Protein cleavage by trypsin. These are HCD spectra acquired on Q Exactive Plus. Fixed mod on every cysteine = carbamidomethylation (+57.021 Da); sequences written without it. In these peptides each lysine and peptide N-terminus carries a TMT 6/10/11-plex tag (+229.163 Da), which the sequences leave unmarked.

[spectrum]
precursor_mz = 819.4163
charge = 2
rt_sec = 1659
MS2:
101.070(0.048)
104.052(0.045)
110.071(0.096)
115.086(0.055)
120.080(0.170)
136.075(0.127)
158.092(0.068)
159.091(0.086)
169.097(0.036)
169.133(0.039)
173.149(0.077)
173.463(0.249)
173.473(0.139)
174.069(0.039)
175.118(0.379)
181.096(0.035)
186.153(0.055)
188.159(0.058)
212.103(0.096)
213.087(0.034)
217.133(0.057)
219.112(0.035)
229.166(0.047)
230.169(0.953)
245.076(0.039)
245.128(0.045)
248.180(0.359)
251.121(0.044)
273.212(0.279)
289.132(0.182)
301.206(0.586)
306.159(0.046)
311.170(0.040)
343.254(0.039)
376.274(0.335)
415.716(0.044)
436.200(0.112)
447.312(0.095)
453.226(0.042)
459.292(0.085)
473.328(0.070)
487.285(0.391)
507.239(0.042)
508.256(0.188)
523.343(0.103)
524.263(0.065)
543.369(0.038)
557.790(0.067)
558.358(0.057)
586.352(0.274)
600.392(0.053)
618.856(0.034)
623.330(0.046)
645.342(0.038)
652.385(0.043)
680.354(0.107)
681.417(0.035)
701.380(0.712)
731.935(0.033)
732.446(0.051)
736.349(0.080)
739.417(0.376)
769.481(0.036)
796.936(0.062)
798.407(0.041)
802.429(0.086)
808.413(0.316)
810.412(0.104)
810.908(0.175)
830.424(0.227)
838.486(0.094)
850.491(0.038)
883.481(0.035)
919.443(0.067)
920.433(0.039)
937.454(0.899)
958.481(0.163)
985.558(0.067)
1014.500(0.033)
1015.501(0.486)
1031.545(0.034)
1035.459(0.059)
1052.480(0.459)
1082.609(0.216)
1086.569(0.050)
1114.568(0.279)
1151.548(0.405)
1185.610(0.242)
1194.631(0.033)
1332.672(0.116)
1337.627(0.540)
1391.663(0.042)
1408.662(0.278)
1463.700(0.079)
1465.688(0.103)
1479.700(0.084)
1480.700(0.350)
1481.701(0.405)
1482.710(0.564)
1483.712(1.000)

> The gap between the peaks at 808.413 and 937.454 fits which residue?
The difference is 129.041, which corresponds to glutamate (E), residue mass 129.043.

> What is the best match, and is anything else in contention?
1) AWVDEQGVAFMR (99%)

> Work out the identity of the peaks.
101.070: immonium Q; 104.052: immonium M; 120.080: immonium F; 158.092: y(1)-17; 159.091: immonium W; 175.118: y(1); 219.112: internal-AF; 230.169: tag ion; 245.076: internal-DE; 273.212: a(1); 289.132: y(2)-17; 301.206: b(1); 306.159: y(2); 436.200: y(3)-17; 453.226: y(3); 459.292: a(2); 487.285: b(2); 507.239: y(4)-17; 524.263: y(4); 558.358: a(3); 586.352: b(3); 623.330: y(5); 680.354: y(6); 701.380: b(4); 802.429: a(5); 808.413: y(7); 810.412: p-18^2; 810.908: p-17^2; 830.424: b(5); 919.443: y(8)-18; 920.433: y(8)-17; 937.454: y(8); 958.481: b(6); 1015.501: b(7); 1035.459: y(9)-17; 1052.480: y(9); 1086.569: a(8); 1114.568: b(8); 1151.548: y(10); 1185.610: b(9); 1332.672: b(10); 1337.627: y(11)

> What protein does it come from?
L-asparaginase-like protein (CTHT_0041660, G0SAB3, Chaetomium thermophilum), residues 437 to 448.

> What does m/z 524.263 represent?
The peak at m/z 524.263 comes from y(4), that is, the last 4 residues (AFMR), charge 1+.